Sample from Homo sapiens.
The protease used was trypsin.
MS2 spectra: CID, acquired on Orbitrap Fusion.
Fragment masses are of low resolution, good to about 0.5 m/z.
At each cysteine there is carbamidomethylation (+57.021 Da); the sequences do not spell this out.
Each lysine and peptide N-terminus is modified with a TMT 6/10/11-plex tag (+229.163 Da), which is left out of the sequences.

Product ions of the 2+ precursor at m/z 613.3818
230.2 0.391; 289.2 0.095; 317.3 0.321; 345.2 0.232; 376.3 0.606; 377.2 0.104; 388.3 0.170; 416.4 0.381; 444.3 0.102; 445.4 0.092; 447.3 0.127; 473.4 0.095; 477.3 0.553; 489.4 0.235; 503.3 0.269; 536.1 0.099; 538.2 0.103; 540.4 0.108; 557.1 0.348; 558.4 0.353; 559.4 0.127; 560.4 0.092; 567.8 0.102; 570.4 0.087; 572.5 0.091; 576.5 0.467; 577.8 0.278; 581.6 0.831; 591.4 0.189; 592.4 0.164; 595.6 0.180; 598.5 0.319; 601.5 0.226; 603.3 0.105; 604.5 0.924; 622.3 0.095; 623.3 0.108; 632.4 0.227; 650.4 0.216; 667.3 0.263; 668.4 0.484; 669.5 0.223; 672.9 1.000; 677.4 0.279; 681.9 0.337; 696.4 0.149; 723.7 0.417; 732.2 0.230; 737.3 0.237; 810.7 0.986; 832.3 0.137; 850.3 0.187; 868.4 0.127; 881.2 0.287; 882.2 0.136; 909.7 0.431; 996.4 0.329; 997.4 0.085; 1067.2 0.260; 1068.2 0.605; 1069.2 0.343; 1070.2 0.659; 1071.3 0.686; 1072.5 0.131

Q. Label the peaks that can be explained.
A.
376.3	y_1
489.4	y_2
576.5	y_3
723.7	y_4
810.7	y_5
909.7	y_6
317.3	b_1
416.4	b_2
503.3	b_3
650.4	b_4
632.4	b_4-H2O
289.2	a_1
388.3	a_2
604.5	precursor-H2O²⁺
377.2	y_1 13C

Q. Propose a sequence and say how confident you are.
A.
* SVSFSLK	confident

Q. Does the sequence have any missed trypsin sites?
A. Zero missed sites.

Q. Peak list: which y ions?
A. y1, y2, y3, y4, y5 and y6.

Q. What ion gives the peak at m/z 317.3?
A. m/z 317.3 is identified as b_1, representing the first residue (S), charge 1+.